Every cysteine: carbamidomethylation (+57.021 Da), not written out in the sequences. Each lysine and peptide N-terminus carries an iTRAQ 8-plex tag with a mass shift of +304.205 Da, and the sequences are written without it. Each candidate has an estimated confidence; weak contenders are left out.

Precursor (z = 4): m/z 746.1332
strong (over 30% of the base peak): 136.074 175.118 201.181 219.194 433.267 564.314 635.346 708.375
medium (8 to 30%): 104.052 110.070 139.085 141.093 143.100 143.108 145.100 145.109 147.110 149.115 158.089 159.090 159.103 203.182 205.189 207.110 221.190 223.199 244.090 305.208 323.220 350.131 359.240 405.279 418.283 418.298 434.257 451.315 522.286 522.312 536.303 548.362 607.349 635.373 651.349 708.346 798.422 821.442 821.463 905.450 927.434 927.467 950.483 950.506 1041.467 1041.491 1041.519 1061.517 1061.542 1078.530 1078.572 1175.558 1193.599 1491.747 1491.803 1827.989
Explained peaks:
y1+: 175.118
y3+: 359.240
y4+: 522.312
y5+: 651.349
y6+: 708.375
y7+: 821.442
y8+: 950.483
y9+: 1078.572
y10+: 1193.599
b1+: 433.267
b2+: 564.314
b3+: 635.346
b4+: 798.422
b5+: 927.467
b6+: 1041.491
y9-NH3+: 1061.517
y10-H2O+: 1175.558
y13-H2O++: 905.450
a1+: 405.279
a3+: 607.349
internal-SDK: 635.373
imm M: 104.052
imm Y: 136.074
Possible peptides:
1) QMAYENLSDKDQELGEYLAR	99%
Mods: only the fixed ones
Formula: C115[13C]14H205N33[15N]2O43S
Calculated mass: 2980.5062 Da
Precursor error: -0.8 ppm
Intensity explained: 51%
Backbone bonds with an ion: 15 of 19
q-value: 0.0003
Protein match: Secretogranin-2 (SCG2, A0ABI7XXW6)
Neutral mass: 2980.504 Da
Order not fixed by the main ion series: L7-K10, L18-A19

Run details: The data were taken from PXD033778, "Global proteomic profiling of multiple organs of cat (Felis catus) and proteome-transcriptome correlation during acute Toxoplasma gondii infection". The sample is from Felis catus. Sample conditions: time: 7 days post-infection. Digestion: trypsin. The measurements were made on TripleTOF 5600.